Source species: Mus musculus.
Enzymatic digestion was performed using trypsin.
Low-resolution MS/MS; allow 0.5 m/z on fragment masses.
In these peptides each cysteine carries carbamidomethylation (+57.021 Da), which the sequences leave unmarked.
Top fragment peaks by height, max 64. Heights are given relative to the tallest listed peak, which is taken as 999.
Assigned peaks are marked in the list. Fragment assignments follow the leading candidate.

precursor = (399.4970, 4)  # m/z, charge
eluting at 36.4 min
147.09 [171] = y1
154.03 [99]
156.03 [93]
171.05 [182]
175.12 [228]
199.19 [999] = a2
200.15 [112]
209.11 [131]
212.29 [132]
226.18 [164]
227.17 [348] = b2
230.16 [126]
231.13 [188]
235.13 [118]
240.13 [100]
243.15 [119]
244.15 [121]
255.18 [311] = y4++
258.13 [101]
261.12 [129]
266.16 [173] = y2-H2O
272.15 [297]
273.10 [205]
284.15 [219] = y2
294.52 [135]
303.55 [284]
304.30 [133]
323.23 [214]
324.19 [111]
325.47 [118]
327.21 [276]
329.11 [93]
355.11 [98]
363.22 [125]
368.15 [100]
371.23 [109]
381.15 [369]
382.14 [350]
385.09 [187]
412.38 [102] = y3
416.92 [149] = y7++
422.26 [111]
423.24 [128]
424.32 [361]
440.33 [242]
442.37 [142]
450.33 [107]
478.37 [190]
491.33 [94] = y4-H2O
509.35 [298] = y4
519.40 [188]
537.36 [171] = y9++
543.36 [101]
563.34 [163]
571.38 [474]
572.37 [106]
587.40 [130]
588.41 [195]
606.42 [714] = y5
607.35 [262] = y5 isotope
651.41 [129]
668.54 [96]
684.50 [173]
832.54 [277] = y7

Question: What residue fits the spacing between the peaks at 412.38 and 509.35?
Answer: The distance between the peaks is 96.97, which fits the residue mass of proline (P), 97.05.

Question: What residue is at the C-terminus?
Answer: K (lysine).

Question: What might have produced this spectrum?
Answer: LLPPTKIPEPPKHK, 99%

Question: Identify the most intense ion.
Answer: The peak at m/z 199.19 is assigned to a2, which represents the first 2 residues (LL), charge 1+, minus CO.

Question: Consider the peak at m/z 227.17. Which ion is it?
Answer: What appears at m/z 227.17 is b2, namely the first 2 residues (LL), charge 1+.

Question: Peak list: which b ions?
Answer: b2.